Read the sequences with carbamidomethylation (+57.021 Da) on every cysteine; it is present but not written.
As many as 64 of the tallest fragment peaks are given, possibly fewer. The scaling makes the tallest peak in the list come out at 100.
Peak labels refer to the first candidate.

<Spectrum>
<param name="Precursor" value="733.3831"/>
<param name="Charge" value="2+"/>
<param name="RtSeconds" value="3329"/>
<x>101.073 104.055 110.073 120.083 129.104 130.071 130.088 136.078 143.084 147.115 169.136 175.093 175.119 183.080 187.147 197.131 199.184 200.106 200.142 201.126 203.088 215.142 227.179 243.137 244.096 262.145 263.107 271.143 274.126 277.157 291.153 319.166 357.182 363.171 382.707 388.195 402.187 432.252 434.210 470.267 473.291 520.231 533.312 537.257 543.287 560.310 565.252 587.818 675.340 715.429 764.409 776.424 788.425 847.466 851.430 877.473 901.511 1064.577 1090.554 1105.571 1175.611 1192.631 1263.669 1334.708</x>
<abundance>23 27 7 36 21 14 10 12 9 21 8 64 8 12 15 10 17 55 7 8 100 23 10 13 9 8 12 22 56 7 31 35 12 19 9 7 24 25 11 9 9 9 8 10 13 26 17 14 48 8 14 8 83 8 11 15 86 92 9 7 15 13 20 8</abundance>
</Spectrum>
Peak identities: y1 +K = 147.12; y2 +D = 262.15; y3 +G = 319.17; y4 +L = 432.25; y5 +Q = 560.31; y6 +D = 675.34; y7 +L = 788.43; y8 +I = 901.51; y9 +Y = 1064.58; y10 +Q = 1192.63; y11 +A = 1263.67; y12 +A = 1334.71; b2 +MA = 203.09; b3 +A = 274.13; b4 +Q = 402.19; b5 +Y = 565.25; y1-H2O = 129.10; y1-NH3 = 130.09; y5-NH3 = 543.29; y10-NH3 = 1175.61; y10-H2O 2+ = 587.82; a2 = 175.09; a5 = 537.26; internal AA = 143.08; internal IL-CO = 199.18; internal AQ = 200.11; internal IL = 227.18; internal DQ = 244.10; internal AAQ = 271.14; internal YI = 277.16; internal LDQ = 357.18; internal AQY = 363.17; internal AAQY = 434.21; internal ILDQ = 470.27; Imm-Q = 101.07; Imm-M = 104.06; Imm-Y = 136.08
Top candidate: MAAQYILDQLGDK [99%]
Chemical formula: C64H104N16O21S
Monoisotopic mass: 1464.7283 Da
Precursor mass error: +15.9 ppm
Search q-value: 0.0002
Measured neutral mass: 1464.752 Da

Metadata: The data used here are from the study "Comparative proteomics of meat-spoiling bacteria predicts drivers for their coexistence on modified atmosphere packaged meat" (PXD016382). Sample conditions: material: bacterial cells; medium: meat simulation medium; time: exponential growth phase. The proteins were cleaved with trypsin. Spectra were recorded on Q Exactive HF-X using HCD fragmentation.